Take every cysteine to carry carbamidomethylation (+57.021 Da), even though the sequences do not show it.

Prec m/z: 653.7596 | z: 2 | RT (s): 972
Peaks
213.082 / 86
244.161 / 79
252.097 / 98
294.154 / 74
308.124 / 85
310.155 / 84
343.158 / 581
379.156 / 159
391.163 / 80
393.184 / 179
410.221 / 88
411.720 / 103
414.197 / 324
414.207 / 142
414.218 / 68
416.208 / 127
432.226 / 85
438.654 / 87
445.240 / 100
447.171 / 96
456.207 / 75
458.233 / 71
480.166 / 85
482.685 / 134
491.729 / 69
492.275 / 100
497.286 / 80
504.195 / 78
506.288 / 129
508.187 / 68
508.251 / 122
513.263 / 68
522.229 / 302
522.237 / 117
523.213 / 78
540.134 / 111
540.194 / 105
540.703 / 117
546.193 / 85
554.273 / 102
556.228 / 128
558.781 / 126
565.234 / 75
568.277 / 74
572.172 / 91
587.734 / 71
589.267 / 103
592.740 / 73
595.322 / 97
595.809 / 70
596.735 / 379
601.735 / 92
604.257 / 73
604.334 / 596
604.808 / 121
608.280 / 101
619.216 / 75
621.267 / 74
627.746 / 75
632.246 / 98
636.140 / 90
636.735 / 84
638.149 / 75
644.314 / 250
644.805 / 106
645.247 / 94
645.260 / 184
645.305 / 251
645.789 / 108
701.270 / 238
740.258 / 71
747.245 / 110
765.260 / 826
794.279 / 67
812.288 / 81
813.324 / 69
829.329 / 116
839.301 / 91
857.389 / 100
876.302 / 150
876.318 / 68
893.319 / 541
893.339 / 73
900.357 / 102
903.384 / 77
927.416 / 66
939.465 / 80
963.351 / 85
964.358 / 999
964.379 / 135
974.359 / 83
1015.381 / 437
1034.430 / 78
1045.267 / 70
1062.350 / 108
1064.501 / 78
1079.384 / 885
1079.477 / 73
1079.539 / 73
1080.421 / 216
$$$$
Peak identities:
mz,ion
964.358,y7
1079.384,y8
765.260,y5
343.158,b3
893.319,y6
1015.381,y8-CH4SO
596.735,y9^2+
414.197,b4
393.184,y3
876.302,y6-NH3
482.685,y7^2+
522.237,y4
747.245,y5-H2O
1062.350,y8-NH3
540.194,y8^2+
900.357,y7-CH4SO
447.171,y6^2+
645.247,p-NH3^2+
572.172,int AQY(+79.97)E
438.654,y6-NH3^2+
458.233,y4-CH4SO
587.734,y9-H2O^2+
Proposed peptides:
1. NLDAQY(+79.97)EM(+15.99)AR (99%)
Modifications: phosphorylation on Y6 and oxidation on M8
Chemical formula: C50H80N15O22PS
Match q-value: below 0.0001
Protein: Arginine/serine-rich coiled-coil protein 2 (RSRC2, Q7L4I2)
Protein positions: 402-411
Taxon: Homo sapiens
Stretches of unproven order: M8-R10

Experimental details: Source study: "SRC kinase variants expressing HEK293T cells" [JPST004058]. The sample material stems from Homo sapiens. Conditions of this sample: strain: HEK293T; material: cell lysate; extract: TiO2 phosphopeptide enrichment. Protein cleavage by trypsin.